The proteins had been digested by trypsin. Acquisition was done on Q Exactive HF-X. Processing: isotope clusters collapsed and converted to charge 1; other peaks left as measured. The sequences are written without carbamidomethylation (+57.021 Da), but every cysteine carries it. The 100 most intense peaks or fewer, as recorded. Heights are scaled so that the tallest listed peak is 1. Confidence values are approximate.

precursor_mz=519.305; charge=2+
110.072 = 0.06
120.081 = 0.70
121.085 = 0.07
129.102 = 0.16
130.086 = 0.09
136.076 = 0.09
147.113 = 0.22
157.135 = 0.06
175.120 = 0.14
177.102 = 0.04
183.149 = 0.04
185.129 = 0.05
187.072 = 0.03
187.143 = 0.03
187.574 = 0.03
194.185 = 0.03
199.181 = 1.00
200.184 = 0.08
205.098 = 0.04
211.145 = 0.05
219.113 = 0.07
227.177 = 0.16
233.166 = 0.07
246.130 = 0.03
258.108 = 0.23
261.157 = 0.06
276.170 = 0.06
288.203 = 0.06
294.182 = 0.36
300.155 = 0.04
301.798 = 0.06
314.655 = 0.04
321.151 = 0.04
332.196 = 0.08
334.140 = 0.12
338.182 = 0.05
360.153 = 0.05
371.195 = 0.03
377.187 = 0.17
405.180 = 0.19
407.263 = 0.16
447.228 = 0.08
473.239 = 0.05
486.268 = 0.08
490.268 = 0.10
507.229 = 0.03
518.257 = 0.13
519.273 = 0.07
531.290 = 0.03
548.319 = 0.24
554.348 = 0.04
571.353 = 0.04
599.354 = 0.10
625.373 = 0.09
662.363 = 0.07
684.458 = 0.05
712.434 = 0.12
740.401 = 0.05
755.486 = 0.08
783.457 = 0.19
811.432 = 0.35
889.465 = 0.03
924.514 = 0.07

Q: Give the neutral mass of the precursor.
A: 1036.595 Da, found by subtracting 1.00728 from the m/z and multiplying the difference by 2.

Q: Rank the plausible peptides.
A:
* IIADAFLFK | very strong

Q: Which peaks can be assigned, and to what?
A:
- 120.08: imm(F)
- 121.09: imm(F)+i
- 129.10: y1-H2O
- 130.09: y1-NH3
- 147.11: y1
- 157.14: IA-CO internal
- 185.13: IA internal
- 187.07: AD internal
- 199.18: a2
- 200.18: a2+i
- 219.11: AF internal
- 227.18: b2
- 258.11: ADA internal
- 276.17: y2-H2O
- 294.18: y2
- 300.16: IAD internal
- 332.20: AFL internal
- 334.14: DAF internal
- 371.20: IADA internal
- 405.18: ADAF internal
- 407.26: y3
- 447.23: DAFL internal
- 625.37: y5
- 740.40: y6
- 811.43: y7
- 924.51: y8

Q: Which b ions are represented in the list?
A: b2.

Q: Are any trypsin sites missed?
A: None present.

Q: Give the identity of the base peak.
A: It is a2 at m/z 199.181: the first 2 residues (II), charge 1+, minus CO.

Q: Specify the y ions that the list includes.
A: y1, y2, y3, y5, y6, y7 and y8.